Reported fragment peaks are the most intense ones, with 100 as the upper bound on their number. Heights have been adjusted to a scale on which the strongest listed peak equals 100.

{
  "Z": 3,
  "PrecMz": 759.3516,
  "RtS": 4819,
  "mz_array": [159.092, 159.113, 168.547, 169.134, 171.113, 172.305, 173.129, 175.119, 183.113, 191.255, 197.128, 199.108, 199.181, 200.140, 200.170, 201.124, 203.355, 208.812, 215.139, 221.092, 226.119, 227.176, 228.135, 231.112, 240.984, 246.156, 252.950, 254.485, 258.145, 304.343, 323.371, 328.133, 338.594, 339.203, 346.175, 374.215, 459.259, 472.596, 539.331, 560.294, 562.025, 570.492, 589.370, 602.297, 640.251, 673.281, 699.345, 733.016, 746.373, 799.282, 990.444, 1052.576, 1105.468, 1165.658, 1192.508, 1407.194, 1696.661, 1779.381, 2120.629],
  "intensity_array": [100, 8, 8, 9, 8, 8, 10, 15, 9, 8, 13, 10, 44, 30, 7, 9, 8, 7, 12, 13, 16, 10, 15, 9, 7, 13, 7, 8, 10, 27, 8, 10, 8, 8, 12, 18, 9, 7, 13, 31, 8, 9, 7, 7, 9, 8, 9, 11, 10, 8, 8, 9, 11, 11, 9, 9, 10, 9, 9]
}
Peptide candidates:
  YGDILHVTNASDDEWWQAR (prob. 99%)
Monoisotopic mass: 2275.0294 Da; Precursor mass error: +1.6 ppm; Share of listed intensity explained: 31%; Backbone bonds with an ion: 10 of 18; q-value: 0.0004; Order not fixed by the main ion series: Y1-G2, D3-H6, V7-A10, D13-E14
Annotation: 159.092 = imm(W); 175.119 = y1; 221.092 = b2; 246.156 = y2; 374.215 = y3; 560.294 = y4; 699.345 = b6; 746.373 = y5; 990.444 = y7; 1105.468 = y8; 1192.508 = y9

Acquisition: Digestion was done with trypsin. Data acquired on Q Exactive.